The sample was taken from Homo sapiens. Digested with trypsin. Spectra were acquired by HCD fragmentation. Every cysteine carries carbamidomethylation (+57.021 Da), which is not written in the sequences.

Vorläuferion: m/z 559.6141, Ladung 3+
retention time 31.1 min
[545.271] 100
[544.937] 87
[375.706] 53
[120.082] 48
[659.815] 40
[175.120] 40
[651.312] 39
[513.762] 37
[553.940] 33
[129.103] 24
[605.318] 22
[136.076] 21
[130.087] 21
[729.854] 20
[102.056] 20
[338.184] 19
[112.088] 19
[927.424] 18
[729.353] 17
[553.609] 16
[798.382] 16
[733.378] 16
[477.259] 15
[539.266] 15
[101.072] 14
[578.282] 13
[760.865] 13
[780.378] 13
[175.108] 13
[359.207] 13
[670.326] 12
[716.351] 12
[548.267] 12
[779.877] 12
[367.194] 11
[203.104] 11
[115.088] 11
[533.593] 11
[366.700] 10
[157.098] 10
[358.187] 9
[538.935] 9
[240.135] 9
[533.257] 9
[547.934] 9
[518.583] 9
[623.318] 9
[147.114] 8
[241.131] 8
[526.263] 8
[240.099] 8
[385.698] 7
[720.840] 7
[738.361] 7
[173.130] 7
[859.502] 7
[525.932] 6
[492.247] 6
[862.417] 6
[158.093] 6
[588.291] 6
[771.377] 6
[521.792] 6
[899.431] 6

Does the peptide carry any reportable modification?
Nope.

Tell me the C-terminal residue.
That is arginine (R).

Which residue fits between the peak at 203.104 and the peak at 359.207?
The residue matching the gap of 156.103 is arginine (R), residue mass 156.101.

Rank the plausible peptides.
TTRYEFEQQRYR
Reliability: 99%

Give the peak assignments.
m/z 101.072: imm Q
m/z 102.056: imm E
m/z 112.088: imm R-NH3
m/z 120.082: imm F
m/z 136.076: imm Y
m/z 158.093: y1-NH3
m/z 175.108: a2
m/z 175.120: y1
m/z 203.104: b2
m/z 338.184: y2
m/z 359.207: b3
m/z 367.194: y5-NH3^2
m/z 375.706: y5^2
m/z 477.259: y3-NH3
m/z 492.247: y10^3
m/z 513.762: y7^2
m/z 525.932: y11^3
m/z 526.263: y11^3 iso1
m/z 553.609: parent-H2O^3
m/z 553.940: parent-NH3^3
m/z 578.282: y8^2
m/z 605.318: y4-NH3
m/z 623.318: a5
m/z 651.312: b5
m/z 659.815: y9^2
m/z 670.326: b10^2
m/z 729.353: y10-NH3^2
m/z 729.854: y10-NH3^2 iso1
m/z 733.378: y5-NH3
m/z 779.877: y11-NH3^2
m/z 780.378: b6-H2O
m/z 798.382: b6
m/z 862.417: y6-NH3
m/z 899.431: a7
m/z 927.424: b7